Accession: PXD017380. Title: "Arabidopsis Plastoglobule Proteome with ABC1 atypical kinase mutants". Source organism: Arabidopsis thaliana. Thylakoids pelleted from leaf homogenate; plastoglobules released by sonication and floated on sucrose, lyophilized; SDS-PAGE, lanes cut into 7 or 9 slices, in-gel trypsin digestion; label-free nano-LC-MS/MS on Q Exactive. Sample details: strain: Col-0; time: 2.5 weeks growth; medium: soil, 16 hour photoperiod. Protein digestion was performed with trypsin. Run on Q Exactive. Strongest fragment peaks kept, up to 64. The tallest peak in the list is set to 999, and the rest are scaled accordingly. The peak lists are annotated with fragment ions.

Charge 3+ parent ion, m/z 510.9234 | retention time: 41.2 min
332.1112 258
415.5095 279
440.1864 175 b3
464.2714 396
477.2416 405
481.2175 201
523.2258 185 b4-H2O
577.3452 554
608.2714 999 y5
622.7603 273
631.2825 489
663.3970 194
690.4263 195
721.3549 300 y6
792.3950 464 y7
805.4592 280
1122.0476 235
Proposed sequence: YFETVVALMSDQK, 0.90
Molecular formula: C69H107N15O22S | Error: +3.1 ppm | Matched intensity: 36% | Cleavages seen: 4 of 12 | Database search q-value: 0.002 | Observed mass: 1529.748 Da | Order not shown by the fragments: Y1-E3, T4-V6, M9-K13